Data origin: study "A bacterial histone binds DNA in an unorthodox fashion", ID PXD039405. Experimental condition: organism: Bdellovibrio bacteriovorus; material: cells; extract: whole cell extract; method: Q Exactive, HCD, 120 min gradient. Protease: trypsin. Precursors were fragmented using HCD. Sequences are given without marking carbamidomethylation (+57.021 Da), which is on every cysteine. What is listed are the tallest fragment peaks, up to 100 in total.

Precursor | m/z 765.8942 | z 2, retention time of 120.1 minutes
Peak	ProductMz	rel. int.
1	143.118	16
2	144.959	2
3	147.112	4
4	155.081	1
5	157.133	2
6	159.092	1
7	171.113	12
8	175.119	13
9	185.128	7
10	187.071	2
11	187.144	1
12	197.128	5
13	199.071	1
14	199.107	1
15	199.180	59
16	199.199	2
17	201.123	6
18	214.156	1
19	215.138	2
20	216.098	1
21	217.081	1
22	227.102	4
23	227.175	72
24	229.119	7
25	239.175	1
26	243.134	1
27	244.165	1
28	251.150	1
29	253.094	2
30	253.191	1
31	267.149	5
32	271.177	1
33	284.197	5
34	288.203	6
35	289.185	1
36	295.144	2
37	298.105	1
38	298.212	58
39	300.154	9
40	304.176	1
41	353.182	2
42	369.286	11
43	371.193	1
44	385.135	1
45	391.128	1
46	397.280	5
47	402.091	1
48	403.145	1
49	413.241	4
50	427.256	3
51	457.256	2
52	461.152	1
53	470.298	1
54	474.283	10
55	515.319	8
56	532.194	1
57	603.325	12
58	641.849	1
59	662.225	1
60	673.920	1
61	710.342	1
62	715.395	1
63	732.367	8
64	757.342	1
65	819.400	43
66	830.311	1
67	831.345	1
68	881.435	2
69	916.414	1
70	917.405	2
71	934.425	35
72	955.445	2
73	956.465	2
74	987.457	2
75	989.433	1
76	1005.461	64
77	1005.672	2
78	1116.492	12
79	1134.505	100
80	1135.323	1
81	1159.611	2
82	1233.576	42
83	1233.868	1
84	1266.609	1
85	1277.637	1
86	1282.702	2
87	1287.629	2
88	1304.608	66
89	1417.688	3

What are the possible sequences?
LLAVEADSEEWIR, confident

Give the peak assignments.
143.118 internal-AV-CO | 157.133 internal-LA-CO | 159.092 imm. W | 171.113 internal-AV | 175.119 y(1) | 185.128 internal-LA | 187.071 internal-AD | 199.071 internal-SE-H2O | 199.180 a(2) | 201.123 internal-VE-CO | 217.081 internal-SE | 227.175 b(2) | 229.119 internal-VE | 271.177 y(2)-NH3 | 284.197 internal-LAV | 288.203 y(2) | 298.212 b(3) | 300.154 internal-AVE | 369.286 a(4) | 371.193 internal-AVEA | 397.280 b(4) | 403.145 internal-EADS | 413.241 internal-LAVE | 457.256 y(3)-NH3 | 461.152 internal-DSEE | 474.283 y(3) | 603.325 y(4) | 732.367 y(5) | 819.400 y(6) | 916.414 y(7)-H2O | 917.405 y(7)-NH3 | 934.425 y(7) | 987.457 y(8)-H2O | 1005.461 y(8) | 1116.492 y(9)-H2O | 1134.505 y(9) | 1233.576 y(10) | 1304.608 y(11) | 1417.688 y(12)